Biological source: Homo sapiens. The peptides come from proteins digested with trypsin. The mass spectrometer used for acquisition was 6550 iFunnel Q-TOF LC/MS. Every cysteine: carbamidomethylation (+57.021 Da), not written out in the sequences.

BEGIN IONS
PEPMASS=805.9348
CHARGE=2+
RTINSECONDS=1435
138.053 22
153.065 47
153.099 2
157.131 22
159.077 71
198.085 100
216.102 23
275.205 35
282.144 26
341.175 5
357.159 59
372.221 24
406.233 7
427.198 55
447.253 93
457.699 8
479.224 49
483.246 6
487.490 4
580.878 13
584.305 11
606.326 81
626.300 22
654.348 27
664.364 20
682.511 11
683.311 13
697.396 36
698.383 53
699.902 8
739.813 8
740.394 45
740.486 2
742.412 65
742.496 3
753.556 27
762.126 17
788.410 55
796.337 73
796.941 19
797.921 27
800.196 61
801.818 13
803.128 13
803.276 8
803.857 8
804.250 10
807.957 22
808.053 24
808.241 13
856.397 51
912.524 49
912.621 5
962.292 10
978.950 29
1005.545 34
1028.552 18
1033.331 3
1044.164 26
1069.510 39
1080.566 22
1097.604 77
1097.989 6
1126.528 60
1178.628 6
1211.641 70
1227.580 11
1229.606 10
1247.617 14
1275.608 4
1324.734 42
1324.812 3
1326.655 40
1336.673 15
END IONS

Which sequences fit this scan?
GASAINWTLIHGDKK
ID confidence: near certain, 99%

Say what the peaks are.
275.205 = y2 | 447.253 = y4 | 584.305 = y5 | 697.396 = y6 | 1097.604 = y9 | 1211.641 = y10 | 606.326 = y10++ | 1324.734 = y11 | 698.383 = y12++ | 1336.673 = b13 | 372.221 = y3-H2O | 1080.566 = y9-NH3 | 654.348 = y11-NH3++ | 198.085 = b3-H2O | 683.311 = b7-NH3